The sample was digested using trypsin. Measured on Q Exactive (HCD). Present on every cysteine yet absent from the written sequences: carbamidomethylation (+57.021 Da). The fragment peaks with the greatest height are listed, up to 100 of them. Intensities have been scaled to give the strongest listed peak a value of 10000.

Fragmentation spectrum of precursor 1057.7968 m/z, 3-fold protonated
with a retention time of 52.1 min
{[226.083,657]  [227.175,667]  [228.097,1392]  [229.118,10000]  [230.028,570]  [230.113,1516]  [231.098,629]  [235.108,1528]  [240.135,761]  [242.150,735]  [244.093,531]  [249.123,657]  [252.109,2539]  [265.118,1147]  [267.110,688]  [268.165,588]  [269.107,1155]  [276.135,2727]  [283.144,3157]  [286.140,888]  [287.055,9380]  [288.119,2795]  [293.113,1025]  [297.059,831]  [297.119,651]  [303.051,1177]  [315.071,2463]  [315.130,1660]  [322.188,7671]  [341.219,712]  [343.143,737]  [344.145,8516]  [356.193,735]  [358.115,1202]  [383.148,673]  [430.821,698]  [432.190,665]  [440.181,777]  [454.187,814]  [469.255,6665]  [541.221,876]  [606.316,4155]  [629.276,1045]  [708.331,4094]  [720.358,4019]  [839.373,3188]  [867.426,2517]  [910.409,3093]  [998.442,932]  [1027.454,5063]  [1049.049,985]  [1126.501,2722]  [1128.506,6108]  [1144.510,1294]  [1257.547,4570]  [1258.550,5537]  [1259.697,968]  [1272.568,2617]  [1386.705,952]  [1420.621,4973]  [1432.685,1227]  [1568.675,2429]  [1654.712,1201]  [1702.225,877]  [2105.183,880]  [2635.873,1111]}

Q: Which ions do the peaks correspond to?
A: 229.12: b2, 231.10: ET internal, 235.11: SF internal, 252.11: NH internal, 265.12: YE-CO internal, 269.11: HM internal, 276.14: FQ internal, 286.14: DLG internal, 293.11: YE internal, 322.19: y2, 344.15: b3, 383.15: GGHM internal, 440.18: FYE internal, 469.26: y3, 606.32: y4, 629.28: y9 2+, 708.33: b7, 720.36: y5, 839.37: b8, 867.43: y6, 910.41: b9, 1027.45: y7, 1126.50: b11-H2O, 1128.51: y8, 1144.51: b11, 1257.55: y9, 1258.55: y9 iso1, 1272.57: b12, 1420.62: y10, 1654.71: y12

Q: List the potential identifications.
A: DLDLGGHMASFQSSASFYETCFNHFFR [almost certain]

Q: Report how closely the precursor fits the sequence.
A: The mass error is +1.1 ppm, as the calculated m/z is 1057.7956.

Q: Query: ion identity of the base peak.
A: Ion: b2. m/z: 229.118. Corresponds to the first 2 residues (DL), charge 1+.

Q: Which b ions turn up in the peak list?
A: b2, b3, b7, b8, b9, b11 and b12.